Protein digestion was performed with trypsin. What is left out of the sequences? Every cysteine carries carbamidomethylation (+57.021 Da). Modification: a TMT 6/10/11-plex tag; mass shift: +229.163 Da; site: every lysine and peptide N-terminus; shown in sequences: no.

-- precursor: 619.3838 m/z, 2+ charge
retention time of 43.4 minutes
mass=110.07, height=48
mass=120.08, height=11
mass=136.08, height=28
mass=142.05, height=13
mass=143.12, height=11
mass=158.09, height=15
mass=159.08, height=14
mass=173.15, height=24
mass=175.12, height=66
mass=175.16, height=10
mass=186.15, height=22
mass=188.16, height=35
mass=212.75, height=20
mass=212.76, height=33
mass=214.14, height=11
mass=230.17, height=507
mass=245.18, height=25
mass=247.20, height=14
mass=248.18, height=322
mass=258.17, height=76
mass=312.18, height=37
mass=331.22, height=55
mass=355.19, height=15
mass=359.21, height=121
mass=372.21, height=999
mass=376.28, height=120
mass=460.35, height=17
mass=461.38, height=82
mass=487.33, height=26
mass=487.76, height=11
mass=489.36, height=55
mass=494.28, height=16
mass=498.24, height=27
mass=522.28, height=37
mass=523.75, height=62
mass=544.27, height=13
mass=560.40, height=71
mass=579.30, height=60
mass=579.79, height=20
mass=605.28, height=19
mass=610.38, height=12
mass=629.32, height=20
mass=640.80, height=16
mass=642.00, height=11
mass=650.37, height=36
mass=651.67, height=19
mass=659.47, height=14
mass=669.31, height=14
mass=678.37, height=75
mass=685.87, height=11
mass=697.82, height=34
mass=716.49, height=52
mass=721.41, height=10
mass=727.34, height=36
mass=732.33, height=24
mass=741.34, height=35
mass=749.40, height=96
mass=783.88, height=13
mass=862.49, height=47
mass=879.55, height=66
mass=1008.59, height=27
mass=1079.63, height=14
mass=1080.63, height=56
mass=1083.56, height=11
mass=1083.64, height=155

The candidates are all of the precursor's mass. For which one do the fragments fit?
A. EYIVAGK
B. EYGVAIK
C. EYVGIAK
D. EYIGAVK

Best fit: B

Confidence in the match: very high
Annotation: y1 at 376.28, y2 at 489.36, y3 at 560.40, y4 at 659.47, y5 at 716.49, y6 at 879.55, b1 at 359.21, b2 at 522.28, b3 at 579.30, b4 at 678.37, b5 at 749.40, b6 at 862.49, a1 at 331.22, a2 at 494.28, a4 at 650.37, a5 at 721.41, prec-H2O++ at 610.38, immonium Y at 136.08, whole tag at 230.17